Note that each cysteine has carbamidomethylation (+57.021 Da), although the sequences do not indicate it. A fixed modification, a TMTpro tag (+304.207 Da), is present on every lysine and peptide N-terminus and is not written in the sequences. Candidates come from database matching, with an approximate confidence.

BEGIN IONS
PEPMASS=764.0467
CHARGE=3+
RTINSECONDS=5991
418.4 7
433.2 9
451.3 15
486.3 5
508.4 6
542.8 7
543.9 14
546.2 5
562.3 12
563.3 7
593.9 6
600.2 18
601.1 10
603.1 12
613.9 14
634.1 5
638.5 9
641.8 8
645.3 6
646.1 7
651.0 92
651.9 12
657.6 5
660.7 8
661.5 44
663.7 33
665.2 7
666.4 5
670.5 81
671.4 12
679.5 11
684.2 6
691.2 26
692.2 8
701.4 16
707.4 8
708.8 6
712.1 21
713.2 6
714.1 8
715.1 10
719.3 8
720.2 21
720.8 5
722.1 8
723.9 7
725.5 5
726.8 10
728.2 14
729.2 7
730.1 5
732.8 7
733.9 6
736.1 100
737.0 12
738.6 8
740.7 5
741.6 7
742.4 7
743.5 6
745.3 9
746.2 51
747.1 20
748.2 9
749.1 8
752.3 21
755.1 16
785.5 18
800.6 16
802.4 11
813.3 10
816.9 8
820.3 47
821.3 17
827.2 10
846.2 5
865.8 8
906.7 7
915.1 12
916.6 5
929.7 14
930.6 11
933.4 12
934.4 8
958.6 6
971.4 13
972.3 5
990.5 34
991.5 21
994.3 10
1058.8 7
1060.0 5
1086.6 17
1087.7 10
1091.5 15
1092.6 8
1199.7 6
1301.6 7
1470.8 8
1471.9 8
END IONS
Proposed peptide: LGYFWDLTGIEEEEER
P(correct): 99%
Mods: only the fixed ones; Formula: C98[13C]7H153N21[15N]2O34; Precursor error: +2.5 ppm; Share of listed intensity explained: 49%; Bond coverage: 13 of 15; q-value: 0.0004; Protein: Anoctamin-2 (ANO2, Q9NQ90); Taxon: Homo sapiens; Measured neutral mass: 2289.118 Da
Matched peaks:
b1 418.4
y3 433.2
y9 2+ 546.2
y4 562.3
y10 2+ 603.1
b3 638.5
b8-H2O 2+ 641.8
b8 2+ 651.0
b9-H2O 2+ 670.5
b9 2+ 679.5
y5 691.2
y5 M+1 692.2
b10 2+ 736.1
b4 785.5
b11 2+ 800.6
y6 820.3
y6 M+1 821.3
y13 2+ 827.2
b13 2+ 929.7
y7 933.4
y7 M+1 934.4
b5 971.4
b5 M+1 972.3
y8 990.5
y8 M+1 991.5
b14 2+ 994.3
b6 1086.6
b6 M+1 1087.7
y9 1091.5
y9 M+1 1092.6
b7 1199.7
y11-H2O 1301.6
b10 1470.8
b10 M+1 1471.9

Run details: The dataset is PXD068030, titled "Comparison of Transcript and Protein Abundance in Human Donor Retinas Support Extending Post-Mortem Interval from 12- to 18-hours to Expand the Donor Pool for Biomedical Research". The sample was obtained from Homo sapiens. Experimental condition: material: retina (macular punch inferior to fovea); mixed in multiplex: post-mortem interval 12 h and 18 h, 7 donors; fraction: high pH fraction 28% acetonitrile. The protein sample was treated with trypsin for digestion. The measurements used Orbitrap Eclipse as the mass spectrometer and CID for fragmentation. Fragments were measured at unit resolution, so match them within 0.5 m/z.